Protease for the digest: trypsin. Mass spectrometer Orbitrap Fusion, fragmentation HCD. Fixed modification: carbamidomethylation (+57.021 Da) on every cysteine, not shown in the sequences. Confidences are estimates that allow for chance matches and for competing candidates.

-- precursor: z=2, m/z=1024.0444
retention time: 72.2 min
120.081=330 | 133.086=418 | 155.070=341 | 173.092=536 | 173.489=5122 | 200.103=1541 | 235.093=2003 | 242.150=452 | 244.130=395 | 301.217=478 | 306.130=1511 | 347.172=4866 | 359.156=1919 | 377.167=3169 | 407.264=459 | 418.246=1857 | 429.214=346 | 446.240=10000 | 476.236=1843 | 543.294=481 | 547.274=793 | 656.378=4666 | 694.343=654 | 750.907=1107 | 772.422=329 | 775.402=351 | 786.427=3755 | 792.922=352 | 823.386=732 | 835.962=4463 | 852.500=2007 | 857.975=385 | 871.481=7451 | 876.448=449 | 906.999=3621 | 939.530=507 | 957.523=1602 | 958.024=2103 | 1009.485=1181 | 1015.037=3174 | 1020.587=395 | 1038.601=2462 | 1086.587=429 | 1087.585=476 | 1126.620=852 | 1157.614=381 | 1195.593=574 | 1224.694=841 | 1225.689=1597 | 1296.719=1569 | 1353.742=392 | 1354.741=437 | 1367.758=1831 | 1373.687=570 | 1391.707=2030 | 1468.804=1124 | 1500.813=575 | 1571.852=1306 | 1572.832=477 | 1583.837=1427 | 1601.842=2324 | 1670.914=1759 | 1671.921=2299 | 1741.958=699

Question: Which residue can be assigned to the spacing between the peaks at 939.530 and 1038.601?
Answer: It works out to 99.071, which fits valine (V) (residue mass 99.068).

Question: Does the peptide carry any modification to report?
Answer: No, there is none to report.

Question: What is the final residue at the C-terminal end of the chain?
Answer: D (aspartate).

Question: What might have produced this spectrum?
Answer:
#1 AQFVPLPVSVSVEFAVAATD, near certain, 99%

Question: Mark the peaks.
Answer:
| m/z | ion |
|---|---|
| 446.240 | b4 |
| 347.172 | b3 |
| 656.378 | b6 |
| 1015.037 | precursor-H2O²⁺ |
| 377.167 | y4 |
| 1038.601 | b10 |
| 1601.842 | y16 |
| 1671.921 | b16 M+1 |
| 1391.707 | y14 |
| 852.500 | b8 |
| 235.093 | y2 |
| 359.156 | y4-H2O |
| 418.246 | a4 |
| 476.236 | y5 |
| 1670.914 | b16 |
| 200.103 | b2 |
| 306.130 | y3 |
| 1583.837 | y16-H2O |
| 1571.852 | b15 |
| 1009.485 | y10 |
| 1224.694 | b12 |
| 547.274 | y6 |
| 823.386 | y8 |
| 1741.958 | b17 |
| 694.343 | y7 |
| 1500.813 | b14 |
| 1195.593 | y12 |
| 1373.687 | y14-H2O |
| 173.092 | internal-AT |
| 939.530 | b9 |
| 543.294 | b5 |
| 407.264 | internal-VPLP |
| 242.150 | internal-AVA |
| 1354.741 | b13 M+1 |
| 244.130 | internal-AAT |
| 1020.587 | b10-H2O |
| 1353.742 | b13 |
| 429.214 | b4-NH3 |
| 120.081 | F immonium |

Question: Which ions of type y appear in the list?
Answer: y2, y3, y4, y5, y6, y7, y8, y10, y12, y14 and y16.

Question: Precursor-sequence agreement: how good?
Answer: The deviation from the calculated m/z of 1024.0410 is +3.4 ppm.